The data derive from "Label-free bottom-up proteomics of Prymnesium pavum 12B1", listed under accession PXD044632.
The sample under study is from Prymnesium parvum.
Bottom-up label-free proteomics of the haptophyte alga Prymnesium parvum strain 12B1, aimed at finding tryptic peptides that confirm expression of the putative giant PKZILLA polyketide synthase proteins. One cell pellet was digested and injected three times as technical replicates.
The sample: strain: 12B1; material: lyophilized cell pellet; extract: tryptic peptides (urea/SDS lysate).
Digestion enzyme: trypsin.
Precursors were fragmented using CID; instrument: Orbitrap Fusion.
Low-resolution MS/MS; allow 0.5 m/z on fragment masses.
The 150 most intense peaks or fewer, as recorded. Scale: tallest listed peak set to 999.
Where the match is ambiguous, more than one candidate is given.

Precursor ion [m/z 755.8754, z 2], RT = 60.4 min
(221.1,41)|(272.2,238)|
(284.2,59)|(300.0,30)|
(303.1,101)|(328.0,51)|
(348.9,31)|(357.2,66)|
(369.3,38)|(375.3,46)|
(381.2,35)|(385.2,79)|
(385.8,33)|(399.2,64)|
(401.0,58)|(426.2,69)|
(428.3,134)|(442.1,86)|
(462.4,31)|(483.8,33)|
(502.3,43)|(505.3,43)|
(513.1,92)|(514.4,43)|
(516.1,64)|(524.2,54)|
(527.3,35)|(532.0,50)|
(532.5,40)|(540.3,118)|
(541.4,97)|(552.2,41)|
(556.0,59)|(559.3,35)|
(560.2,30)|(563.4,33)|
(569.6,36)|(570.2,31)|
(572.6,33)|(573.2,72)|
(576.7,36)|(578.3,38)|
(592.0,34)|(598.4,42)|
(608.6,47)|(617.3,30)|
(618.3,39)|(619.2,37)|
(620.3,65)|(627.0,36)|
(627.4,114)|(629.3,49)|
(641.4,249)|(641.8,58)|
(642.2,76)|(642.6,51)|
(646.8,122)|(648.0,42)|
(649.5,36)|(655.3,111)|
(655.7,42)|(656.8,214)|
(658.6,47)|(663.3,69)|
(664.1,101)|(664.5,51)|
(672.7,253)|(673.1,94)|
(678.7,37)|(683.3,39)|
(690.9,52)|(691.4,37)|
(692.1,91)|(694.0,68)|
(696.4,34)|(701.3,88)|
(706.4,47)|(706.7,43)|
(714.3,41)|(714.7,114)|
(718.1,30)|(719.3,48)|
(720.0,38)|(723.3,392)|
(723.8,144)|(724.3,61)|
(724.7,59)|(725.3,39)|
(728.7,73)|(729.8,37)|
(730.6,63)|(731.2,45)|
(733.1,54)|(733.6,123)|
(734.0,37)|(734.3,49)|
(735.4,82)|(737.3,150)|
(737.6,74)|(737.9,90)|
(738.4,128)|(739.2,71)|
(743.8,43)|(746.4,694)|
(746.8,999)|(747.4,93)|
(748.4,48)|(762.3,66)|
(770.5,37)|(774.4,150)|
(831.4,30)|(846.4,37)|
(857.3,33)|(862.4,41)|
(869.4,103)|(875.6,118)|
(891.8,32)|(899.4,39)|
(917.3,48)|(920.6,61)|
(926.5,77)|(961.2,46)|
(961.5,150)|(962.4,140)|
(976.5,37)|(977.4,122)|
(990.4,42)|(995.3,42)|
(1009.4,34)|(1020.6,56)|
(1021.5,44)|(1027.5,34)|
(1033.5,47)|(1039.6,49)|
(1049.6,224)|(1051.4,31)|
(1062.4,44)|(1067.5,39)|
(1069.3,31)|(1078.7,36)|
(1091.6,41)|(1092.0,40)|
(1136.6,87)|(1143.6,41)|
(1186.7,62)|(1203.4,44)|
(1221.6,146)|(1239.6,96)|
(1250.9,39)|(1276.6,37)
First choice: LSSSSSSTFNAGLPR, almost certain, 99%
Theoretical neutral mass: 1509.7423 Da | Mass error: -4.0 ppm | Share of listed intensity explained: 23% | Bond coverage: 9 of 14 | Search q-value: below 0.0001 | Source protein: PIPK domain-containing protein (AB1Y20_000885, A0AB34K9N1) | Taxon: Prymnesium parvum | Neutral mass: 1509.736 Da
Marked peaks: precursor-H2O^2+ at 746.8, y2 at 272.2, y10 at 1049.6, b8 at 737.3, y7 at 774.4, b13-H2O at 1221.6, y8 at 875.6, y6 at 627.4, b13 at 1239.6, y5 at 513.1, y11 at 1136.6, y4 at 442.1, y3 at 385.2, b4-H2O at 357.2, b8-H2O at 719.3, b4 at 375.3